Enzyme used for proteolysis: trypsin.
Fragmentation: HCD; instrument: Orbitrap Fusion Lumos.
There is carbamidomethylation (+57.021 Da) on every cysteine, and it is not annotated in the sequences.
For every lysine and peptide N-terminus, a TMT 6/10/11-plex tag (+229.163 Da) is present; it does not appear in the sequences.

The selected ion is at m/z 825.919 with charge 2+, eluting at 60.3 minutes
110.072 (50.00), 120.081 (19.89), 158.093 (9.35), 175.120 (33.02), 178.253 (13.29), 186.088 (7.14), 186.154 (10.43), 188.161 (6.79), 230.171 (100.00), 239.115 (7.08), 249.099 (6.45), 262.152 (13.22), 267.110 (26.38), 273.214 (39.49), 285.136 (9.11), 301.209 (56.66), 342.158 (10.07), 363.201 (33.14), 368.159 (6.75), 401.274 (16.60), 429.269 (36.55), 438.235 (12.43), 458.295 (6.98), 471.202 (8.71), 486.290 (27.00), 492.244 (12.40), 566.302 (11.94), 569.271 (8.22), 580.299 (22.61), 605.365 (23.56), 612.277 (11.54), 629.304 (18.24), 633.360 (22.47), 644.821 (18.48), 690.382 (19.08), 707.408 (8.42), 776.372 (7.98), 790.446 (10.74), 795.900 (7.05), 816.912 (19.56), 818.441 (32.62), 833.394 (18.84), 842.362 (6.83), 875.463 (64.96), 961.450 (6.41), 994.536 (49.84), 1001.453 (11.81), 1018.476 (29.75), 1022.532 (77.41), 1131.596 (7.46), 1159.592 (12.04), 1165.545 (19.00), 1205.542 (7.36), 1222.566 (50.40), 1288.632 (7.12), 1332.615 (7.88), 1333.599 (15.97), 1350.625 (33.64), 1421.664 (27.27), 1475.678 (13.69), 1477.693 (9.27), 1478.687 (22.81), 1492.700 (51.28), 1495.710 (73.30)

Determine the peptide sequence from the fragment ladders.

Taking the precursor at m/z 825.919 with its charge of 2+, we get a neutral mass of 1649.823 Da.

The y-ion series, read from the C-terminus, with a start of 19.018 (water plus a proton):
y1 175.120: +156.102 = R
y2 262.152: +87.032 = S
y3 363.201: +101.049 = T
y4 492.244: +129.043 = E
y5 629.304: +137.060 = H
y6 776.372: +147.068 = F
y7 833.394: +57.022 = G
y8 961.450: +128.056 = Q
y9 1018.476: +57.026 = G
y10 1165.545: +147.069 = F
y11 1222.566: +57.021 = G
y12 1350.625: +128.059 = Q
Taking the last y ion from MH+ leaves 300.21 = A with the terminal +229.16

b ions, from the N-terminus, starting at a proton (1.007):
b1 301.209: +300.202 = A with the terminal +229.16
b2 429.269: +128.060 = Q
b3 486.290: +57.021 = G
b4 633.360: +147.070 = F
b5 690.382: +57.022 = G
b6 818.441: +128.059 = Q
b7 875.463: +57.022 = G
b8 1022.532: +147.069 = F
b9 1159.592: +137.060 = H
b10 1288.632: +129.040 = E
How far from the last b ion to MH+ minus water? 344.19 = a gap (residues unknown)

The sequence assigned to this spectrum is AQGFGQGFHETSR, and its computed mass is 1649.811 Da.

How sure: confident
Ion assignments: 230.171 (cleaved tag) | 1022.532 (b8) | 875.463 (b7) | 301.209 (b1) | 1222.566 (y11) | 110.072 (immonium H) | 994.536 (a8) | 273.214 (a1) | 429.269 (b2) | 1350.625 (y12) | 363.201 (y3) | 175.120 (y1) | 818.441 (b6) | 1018.476 (y9) | 486.290 (b3) | 267.110 (int HE) | 605.365 (a4) | 580.299 (b9++) | 633.360 (b4) | 120.081 (immonium F) | 816.912 (parent-H2O++) | 690.382 (b5) | 1165.545 (y10) | 833.394 (y7) | 644.821 (b10++) | 629.304 (y5) | 401.274 (a2) | 1333.599 (y12-NH3) | 262.152 (y2) | 492.244 (y4) | 1159.592 (b9) | 1001.453 (y9-NH3) | 612.277 (y5-NH3) | 790.446 (a6) | 342.158 (int GFH) | 158.093 (y1-NH3) | 285.136 (int FH) | 471.202 (int GFHE) | 776.372 (y6) | 1332.615 (y12-H2O) | 1131.596 (a9) | 1205.542 (y11-NH3) | 186.088 (int QG) | 1288.632 (b10) | 239.115 (int HE-CO) | 458.295 (a3) | 368.159 (int HET) | 249.099 (int HE-H2O) | 961.450 (y8)